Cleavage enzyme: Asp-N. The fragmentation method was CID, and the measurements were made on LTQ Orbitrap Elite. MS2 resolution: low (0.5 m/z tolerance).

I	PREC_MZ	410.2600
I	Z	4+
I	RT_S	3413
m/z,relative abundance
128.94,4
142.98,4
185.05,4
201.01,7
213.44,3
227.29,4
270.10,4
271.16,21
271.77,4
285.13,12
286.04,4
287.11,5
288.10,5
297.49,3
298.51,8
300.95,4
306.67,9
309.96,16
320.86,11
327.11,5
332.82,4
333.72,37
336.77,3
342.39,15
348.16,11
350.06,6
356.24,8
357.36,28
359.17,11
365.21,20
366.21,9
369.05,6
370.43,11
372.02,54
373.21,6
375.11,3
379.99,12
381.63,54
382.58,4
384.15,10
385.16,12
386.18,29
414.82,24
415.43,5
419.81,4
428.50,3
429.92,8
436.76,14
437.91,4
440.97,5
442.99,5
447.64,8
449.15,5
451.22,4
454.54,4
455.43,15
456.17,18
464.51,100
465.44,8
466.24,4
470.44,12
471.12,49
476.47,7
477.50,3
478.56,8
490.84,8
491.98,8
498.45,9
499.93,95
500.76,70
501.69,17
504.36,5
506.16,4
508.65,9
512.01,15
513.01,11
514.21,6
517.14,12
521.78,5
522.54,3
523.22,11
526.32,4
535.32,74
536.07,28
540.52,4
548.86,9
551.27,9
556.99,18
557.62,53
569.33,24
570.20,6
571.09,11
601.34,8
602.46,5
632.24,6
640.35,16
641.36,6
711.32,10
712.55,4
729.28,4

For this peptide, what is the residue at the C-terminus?
Residue: alanine (A).

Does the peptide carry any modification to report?
Modifications to report: none.

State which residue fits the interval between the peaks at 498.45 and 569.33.
That is a gap of 70.88, so it matches alanine (A) (residue mass 71.04).

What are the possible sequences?
* DLRLAAAVVKGRKVAA (prob. 99%)

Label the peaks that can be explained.
601.34 y6, 414.82 y8(2+), 464.51 y9(2+), 499.93 y10(2+), 333.72 y10(3+), 535.32 y11(2+), 571.09 y12(2+), 471.12 y14(3+), 385.16 b3, 498.45 b4, 569.33 b5, 285.13 b5(2+), 640.35 b6, 320.86 b6(2+), 711.32 b7, 455.43 b9(2+), 551.27 b5-H2O, 357.36 y11(3+) or a3, 570.20 b5 M+1, 641.36 b6 M+1

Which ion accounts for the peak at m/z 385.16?
m/z 385.16 represents b3, namely the first 3 residues (DLR), charge 1+.

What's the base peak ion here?
You are looking at y9(2+) at m/z 464.51, which corresponds to the last 9 residues (VVKGRKVAA), charge 2+.